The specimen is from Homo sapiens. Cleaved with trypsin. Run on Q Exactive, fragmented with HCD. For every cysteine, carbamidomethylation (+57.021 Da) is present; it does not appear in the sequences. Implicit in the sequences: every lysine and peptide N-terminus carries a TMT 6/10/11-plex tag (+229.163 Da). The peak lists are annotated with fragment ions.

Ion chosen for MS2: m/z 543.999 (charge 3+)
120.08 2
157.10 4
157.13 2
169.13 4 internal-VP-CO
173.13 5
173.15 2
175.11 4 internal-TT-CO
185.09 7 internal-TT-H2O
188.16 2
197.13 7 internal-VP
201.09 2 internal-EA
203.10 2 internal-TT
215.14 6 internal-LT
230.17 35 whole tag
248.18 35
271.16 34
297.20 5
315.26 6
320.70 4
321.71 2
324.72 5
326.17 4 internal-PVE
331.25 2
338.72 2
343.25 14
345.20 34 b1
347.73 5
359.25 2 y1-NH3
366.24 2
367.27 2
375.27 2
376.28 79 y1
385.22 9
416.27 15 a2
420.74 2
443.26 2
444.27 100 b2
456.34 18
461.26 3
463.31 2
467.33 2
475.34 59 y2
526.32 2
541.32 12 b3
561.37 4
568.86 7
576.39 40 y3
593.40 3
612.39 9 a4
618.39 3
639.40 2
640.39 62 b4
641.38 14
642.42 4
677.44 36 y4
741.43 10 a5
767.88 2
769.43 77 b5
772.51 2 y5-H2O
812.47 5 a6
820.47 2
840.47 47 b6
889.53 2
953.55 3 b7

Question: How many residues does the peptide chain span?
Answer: Its length is 11 residues.

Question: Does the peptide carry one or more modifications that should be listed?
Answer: No, nothing to report.

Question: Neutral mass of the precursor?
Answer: 1628.975 Da, found by subtracting 1.00728 from the m/z and multiplying the difference by 3.

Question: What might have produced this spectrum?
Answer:
1. DVPVEALTTVK (0.99)

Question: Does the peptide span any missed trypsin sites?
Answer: None.

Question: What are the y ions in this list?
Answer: y1, y2, y3 and y4.

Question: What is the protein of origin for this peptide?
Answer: E3 ubiquitin-protein ligase UBR4 (UBR4, Q5T4S7), residues 4036 to 4046.

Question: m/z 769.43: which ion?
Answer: Ion: b5. m/z: 769.43. Corresponds to the first 5 residues (DVPVE), charge 1+.